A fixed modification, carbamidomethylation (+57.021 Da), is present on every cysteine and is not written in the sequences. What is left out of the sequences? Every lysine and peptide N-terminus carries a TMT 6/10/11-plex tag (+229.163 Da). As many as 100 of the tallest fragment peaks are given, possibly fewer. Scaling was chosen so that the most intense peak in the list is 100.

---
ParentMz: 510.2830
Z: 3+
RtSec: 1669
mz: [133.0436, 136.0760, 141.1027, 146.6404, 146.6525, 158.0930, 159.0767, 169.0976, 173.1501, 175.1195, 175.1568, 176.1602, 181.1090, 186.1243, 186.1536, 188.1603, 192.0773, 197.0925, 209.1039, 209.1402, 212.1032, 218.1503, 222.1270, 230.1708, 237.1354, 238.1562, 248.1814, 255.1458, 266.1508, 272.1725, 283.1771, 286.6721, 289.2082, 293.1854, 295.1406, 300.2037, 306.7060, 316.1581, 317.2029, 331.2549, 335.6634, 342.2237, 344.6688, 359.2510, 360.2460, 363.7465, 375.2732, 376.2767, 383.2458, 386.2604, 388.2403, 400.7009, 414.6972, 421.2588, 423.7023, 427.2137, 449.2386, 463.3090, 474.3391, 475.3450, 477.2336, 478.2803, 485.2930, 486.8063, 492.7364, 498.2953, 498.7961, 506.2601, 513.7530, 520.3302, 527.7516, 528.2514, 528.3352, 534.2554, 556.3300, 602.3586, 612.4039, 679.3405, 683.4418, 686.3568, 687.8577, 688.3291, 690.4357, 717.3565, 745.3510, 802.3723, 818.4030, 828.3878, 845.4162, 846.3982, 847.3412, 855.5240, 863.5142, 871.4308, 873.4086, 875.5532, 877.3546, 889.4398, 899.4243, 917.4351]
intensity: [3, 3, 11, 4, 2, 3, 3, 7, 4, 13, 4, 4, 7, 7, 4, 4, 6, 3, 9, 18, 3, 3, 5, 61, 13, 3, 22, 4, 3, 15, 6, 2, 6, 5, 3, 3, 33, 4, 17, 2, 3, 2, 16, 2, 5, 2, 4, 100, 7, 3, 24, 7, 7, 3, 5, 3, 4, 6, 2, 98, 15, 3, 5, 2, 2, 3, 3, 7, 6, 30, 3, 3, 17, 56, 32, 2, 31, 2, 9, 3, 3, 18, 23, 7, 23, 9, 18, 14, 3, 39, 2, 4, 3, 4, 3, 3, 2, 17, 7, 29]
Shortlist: {"SCGPGGTAHVK": "99%"}
Modified residues: only the fixed ones
Formula: C59[13C]8H111N17[15N]2O19S
Error: +2.5 ppm
Cleavages seen: 9 of 10
Observed mass: 1527.827 Da
Annotation: 376.2767 is y1 +K | 475.3450 is y2 +V | 612.4039 is y3 +H | 306.7060 is y3^2 | 683.4418 is y4 +A | 342.2237 is y4^2 | 421.2588 is y6^2 +GT | 498.2953 is y8^2 +PG | 317.2029 is b1 +S | 477.2336 is b2 +C | 534.2554 is b3 +G | 688.3291 is b5 +PG | 745.3510 is b6 +G | 846.3982 is b7 +T | 917.4351 is b8 +A | 527.7516 is b9^2 +H | 359.2510 is y1-NH3 | 828.3878 is b7-H2O | 899.4243 is b8-H2O | 289.2082 is a1 | 449.2386 is a2 | 506.2601 is a3 | 717.3565 is a6 | 818.4030 is a7 | 889.4398 is a8 | 159.0767 is internal GT | 181.1090 is internal AH-CO | 209.1039 is internal AH | 209.1402 is internal HV-CO | 212.1032 is internal GPG | 237.1354 is internal HV | 133.0436 is immonium C(cam) | 230.1708 is cleaved tag | 528.2514 is b9^2+i

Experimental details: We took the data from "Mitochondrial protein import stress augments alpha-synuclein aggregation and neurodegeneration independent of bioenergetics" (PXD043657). Species: Mus musculus. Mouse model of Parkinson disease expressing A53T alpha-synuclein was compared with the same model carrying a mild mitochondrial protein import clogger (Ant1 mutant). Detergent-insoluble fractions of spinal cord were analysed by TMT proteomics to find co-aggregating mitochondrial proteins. Recorded for this sample: material: spinal cord, Triton X-100 insoluble fraction; extract: 0.5% Triton X-100 insoluble fraction. Proteins were digested with trypsin. Instrument | Orbitrap Fusion Lumos.